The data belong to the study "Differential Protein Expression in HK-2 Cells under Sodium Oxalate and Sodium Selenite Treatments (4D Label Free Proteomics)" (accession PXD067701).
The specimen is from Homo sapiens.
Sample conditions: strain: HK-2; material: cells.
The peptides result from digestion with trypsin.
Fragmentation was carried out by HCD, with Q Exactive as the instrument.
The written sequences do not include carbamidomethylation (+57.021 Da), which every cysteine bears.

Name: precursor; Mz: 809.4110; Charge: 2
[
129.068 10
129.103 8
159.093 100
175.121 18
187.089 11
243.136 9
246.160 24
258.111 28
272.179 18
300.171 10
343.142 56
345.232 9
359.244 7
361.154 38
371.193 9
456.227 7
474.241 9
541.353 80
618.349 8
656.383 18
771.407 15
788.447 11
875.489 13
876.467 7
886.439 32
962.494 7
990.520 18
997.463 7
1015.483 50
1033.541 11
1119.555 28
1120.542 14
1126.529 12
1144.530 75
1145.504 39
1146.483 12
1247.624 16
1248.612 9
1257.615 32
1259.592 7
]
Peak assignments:
129.068  b2
175.121  y1
246.160  y2
258.111  b3
359.244  y3
371.193  b4
618.349  y5
788.447  y7
875.489  y8
990.520  y9
1119.555  y10
1247.624  y11
1259.592  b12
Rank 1: AGELQEDSGLCVLAR (confidence 99%)
Modified residues: only the fixed ones
Elemental formula: C66H112N20O25S
Precursor mass error: +15.2 ppm
Share of listed intensity explained: 22%
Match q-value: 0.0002
Observed mass: 1616.807 Da